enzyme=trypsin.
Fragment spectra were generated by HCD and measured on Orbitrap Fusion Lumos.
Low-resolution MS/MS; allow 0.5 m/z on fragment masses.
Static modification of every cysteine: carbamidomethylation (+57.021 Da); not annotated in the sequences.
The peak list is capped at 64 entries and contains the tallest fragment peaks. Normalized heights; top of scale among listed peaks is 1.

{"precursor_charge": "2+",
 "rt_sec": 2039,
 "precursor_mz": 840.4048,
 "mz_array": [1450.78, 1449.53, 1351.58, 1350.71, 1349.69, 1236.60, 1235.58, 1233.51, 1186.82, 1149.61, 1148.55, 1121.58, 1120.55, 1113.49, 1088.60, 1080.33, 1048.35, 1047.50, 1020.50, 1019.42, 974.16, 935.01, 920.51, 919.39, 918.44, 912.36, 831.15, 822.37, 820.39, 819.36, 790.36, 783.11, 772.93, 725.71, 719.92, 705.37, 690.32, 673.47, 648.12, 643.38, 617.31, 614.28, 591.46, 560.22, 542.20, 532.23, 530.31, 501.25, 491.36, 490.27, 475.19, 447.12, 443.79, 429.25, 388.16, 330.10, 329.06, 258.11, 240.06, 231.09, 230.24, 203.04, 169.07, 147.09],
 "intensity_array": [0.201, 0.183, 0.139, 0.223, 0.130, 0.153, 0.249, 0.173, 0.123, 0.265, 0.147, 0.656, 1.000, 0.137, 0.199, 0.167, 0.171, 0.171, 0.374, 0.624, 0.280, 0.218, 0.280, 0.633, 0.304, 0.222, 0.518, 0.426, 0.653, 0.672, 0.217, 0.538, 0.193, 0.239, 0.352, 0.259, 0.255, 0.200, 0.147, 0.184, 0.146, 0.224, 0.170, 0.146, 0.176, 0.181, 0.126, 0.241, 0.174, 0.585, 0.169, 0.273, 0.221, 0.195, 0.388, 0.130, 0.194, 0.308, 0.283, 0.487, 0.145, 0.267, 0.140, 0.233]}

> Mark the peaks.
y1 = 147.09, a2 = 203.04, b2 = 231.09, y4 = 388.16, b4-18 = 429.25, b4 = 447.12, y5 = 475.19, a5 = 532.23, b5-18 = 542.20, b5 = 560.22, y12^2+ = 617.31, b6-18 = 643.38, y7 = 690.32, y15^2+ = 790.36, y8 = 819.36, p-18^2+ = 831.15, y9 = 918.44, y10 = 1019.42, y10 iso1 = 1020.50, y11 = 1120.55, y11 iso1 = 1121.58, y12 = 1233.51

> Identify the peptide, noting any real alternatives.
TETDITTVEQSSPSGK
Match confidence: 99%

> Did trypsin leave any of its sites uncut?
No.